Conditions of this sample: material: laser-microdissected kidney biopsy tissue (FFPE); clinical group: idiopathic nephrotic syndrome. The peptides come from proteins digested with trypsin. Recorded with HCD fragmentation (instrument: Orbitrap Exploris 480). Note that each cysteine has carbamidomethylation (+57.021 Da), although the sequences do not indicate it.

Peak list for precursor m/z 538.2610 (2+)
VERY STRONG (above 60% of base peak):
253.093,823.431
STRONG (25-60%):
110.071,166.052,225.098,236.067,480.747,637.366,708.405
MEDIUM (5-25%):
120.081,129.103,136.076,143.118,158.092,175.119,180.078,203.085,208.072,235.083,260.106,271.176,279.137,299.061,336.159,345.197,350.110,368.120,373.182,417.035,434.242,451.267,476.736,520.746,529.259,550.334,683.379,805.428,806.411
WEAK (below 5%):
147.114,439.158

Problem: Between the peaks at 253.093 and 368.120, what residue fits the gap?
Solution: The distance between the peaks is 115.027, which fits the residue mass of aspartate (D), 115.027.

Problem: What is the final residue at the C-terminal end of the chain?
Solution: It is arginine (R).

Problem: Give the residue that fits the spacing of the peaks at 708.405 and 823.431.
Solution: A difference of 115.026 is observed; it matches aspartate (D), residue mass 115.027.

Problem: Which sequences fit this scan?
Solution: DHDASVYLR, near certain, 99%

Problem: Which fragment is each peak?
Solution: 175.12 -> y1, 451.27 -> y3, 550.33 -> y4, 637.37 -> y5, 708.41 -> y6, 823.43 -> y7, 480.75 -> y8^2+, 253.09 -> b2, 368.12 -> b3, 439.16 -> b4, 158.09 -> y1-17, 271.18 -> y2-17, 434.24 -> y3-17, 805.43 -> y7-18, 806.41 -> y7-17, 235.08 -> b2-18, 350.11 -> b3-18, 225.10 -> a2, 529.26 -> precursor-18^2+, 110.07 -> immonium H, 136.08 -> immonium Y

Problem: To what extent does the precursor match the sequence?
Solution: With a calculated m/z of 538.2620, the error comes to -1.8 ppm.